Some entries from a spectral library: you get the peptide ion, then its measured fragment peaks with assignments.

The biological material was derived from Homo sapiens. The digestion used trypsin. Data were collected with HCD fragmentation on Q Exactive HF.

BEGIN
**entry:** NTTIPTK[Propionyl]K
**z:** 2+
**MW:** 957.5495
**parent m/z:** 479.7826
mz	abundance	ion
70.066	351	imm. P
72.082	491
74.061	172	imm. T
84.045	47
84.082	339	imm. K-NH3
86.097	498	imm. L/I
87.056	79	a1
88.040	54
110.072	126
115.087	41
120.082	108
129.066	45
129.103	258	y1-H2O
130.087	93	y1-NH3
131.082	96
136.076	219
140.108	369
143.082	135
147.113	172	y1
157.098	68
157.134	53
159.077	64
171.077	115
175.120	224
185.092	45	internal-TT-H2O
188.104	221	a2
198.087	46	b2-H2O
203.104	40	internal-TT
216.099	325	b2
227.103	47
234.146	46
249.161	99
265.171	59	y4(2+)
274.190	39
276.167	51
281.125	106
282.111	53
294.184	66
299.136	203	b3-H2O
303.251	47
331.235	185	y2
365.221	96	internal-PTK[Propionyl]-H2O
367.697	55
373.209	179
383.230	73	internal-PTK[Propionyl]
387.206	167
409.233	68
432.284	66	y3
444.219	110
511.327	119	y4-H2O
529.336	1000	y4
572.315	43
602.321	45
636.347	72
642.422	154	y5
659.867	41
660.370	41
661.325	49
668.873	96
669.374	103
681.341	41
685.394	68
743.474	133	y6
822.458	42
END
Certainty: 90%

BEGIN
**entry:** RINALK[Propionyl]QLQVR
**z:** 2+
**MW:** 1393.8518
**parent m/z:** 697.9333
mz	abundance	ion
101.071	79	imm. Q
102.056	81
104.053	49
112.087	51	imm. R-NH3
115.087	42
129.103	98
130.050	119
136.076	49
140.107	355
148.061	294
157.109	102	y1-H2O
158.093	44	y1-NH3
174.474	79
174.493	57
174.617	47
175.119	352	y1
185.165	79
187.108	42
201.087	53
202.083	41
213.160	99
216.682	61
217.137	55
225.172	54
242.150	42
245.132	44
247.129	76
257.161	69	y2-NH3
270.219	45
287.136	46
298.213	49
303.229	76
360.104	60
376.743	61	b6(2+)
431.142	83
469.242	44
499.292	40
568.352	43	b5
632.826	85
675.935	48
676.392	49
688.357	61
689.422	1000	parent-NH3(2+)
704.851	50
722.383	44
752.474	83	b6
753.466	48
789.461	61
861.928	58
880.536	109	b7
965.621	55	a8
980.465	68
993.634	93	b8
1011.633	41	y8
1040.517	39
1117.539	68
1121.677	94	b9
1125.672	62	y9
1130.543	57
1162.575	59
1192.752	70	a10
1220.751	90	b10
1238.761	88	y10
1280.598	63
END
Certainty: 90%